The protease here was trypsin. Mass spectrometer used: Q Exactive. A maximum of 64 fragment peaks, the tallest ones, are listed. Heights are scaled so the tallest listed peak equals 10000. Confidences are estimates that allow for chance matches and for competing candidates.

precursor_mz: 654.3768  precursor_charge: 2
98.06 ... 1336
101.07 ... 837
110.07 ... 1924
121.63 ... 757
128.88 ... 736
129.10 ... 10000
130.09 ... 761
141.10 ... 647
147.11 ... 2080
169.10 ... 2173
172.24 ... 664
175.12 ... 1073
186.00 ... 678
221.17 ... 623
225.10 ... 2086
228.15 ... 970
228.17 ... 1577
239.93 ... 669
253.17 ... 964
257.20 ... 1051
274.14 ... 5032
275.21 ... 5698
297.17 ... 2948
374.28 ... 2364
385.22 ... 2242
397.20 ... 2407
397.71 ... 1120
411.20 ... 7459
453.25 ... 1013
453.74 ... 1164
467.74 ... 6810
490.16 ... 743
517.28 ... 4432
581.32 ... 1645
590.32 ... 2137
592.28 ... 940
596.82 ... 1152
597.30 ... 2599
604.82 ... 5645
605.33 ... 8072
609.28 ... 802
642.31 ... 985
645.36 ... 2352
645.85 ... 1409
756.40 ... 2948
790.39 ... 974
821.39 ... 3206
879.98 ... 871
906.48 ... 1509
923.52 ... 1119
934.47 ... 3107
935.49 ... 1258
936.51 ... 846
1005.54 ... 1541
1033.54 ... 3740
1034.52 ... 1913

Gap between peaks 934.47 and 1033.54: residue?
The gap equals 99.07 and corresponds to valine (V), which has a residue mass of 99.07.

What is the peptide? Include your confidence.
{"LRDPDSHIVKK": 0.99}

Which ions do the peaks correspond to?
110.07: imm(H), 129.10: y1-H2O, 130.09: y1-NH3, 147.11: y1, 225.10: SH internal, 228.17: VK internal, 253.17: b2-NH3, 257.20: y2-H2O, 275.21: y2, 374.28: y3, 385.22: b3, 411.20: b7++, 467.74: b8++, 517.28: b9++, 581.32: b10++, 597.30: b5, 645.36: p-H2O++, 821.39: b7, 906.48: a8, 923.52: y8, 934.47: b8, 1033.54: b9

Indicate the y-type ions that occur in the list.
y1, y2, y3 and y8.